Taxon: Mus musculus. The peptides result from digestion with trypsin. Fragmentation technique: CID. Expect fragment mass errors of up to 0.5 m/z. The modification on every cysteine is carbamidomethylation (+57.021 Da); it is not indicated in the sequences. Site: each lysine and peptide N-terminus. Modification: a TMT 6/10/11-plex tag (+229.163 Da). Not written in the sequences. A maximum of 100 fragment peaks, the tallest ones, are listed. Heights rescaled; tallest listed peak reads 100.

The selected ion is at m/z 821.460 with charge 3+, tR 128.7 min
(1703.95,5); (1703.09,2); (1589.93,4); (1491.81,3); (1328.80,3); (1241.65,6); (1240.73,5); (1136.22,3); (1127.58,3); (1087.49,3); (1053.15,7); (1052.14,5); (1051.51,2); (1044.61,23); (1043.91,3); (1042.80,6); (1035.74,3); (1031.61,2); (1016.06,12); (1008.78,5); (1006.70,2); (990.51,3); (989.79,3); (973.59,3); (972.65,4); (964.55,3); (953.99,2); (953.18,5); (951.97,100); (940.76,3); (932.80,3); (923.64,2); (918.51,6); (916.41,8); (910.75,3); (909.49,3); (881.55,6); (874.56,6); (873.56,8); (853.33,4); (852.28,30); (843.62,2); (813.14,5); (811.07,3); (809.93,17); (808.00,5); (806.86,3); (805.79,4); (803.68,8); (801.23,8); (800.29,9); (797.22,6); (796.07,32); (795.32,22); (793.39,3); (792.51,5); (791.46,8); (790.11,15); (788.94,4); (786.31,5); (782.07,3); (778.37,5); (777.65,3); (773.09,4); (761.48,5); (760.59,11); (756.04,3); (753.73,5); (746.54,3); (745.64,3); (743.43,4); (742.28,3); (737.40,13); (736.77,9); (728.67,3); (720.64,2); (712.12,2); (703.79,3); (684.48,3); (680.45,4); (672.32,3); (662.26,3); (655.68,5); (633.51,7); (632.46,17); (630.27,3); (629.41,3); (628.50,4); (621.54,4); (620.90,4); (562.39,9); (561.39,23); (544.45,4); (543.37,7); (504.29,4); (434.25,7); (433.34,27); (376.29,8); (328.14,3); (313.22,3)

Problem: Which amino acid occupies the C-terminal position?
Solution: K (lysine).

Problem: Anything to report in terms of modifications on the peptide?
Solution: No modification to report.

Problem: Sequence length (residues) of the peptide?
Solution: 19 residues.

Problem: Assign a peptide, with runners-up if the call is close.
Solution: EALGPSSQQISYVIQAQGK
Match confidence: confident

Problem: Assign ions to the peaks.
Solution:
  376.29 y1
  433.34 y2
  434.25 y2 iso1
  561.39 y3
  562.39 y3 iso1
  620.90 b10^2+
  632.46 y4
  633.51 y4 iso1
  736.77 b12-H2O^2+
  743.43 y5-NH3
  760.59 y5
  761.48 y5 iso1
  795.32 b13^2+
  852.28 b14^2+
  873.56 y6
  951.97 b16^2+
  972.65 y7
  973.59 y7 iso1
  1127.58 b9
  1240.73 b10
  1589.93 b13
  1703.09 b14

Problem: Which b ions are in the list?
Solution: b9, b10, b13, b14 and b16.

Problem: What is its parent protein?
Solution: Disintegrin and metalloproteinase domain-containing protein 9 (Adam9, Q61072), residues 57 to 75.

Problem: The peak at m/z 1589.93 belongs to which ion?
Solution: m/z 1589.93, ion b13, the first 13 residues (EALGPSSQQISYV), charge 1+.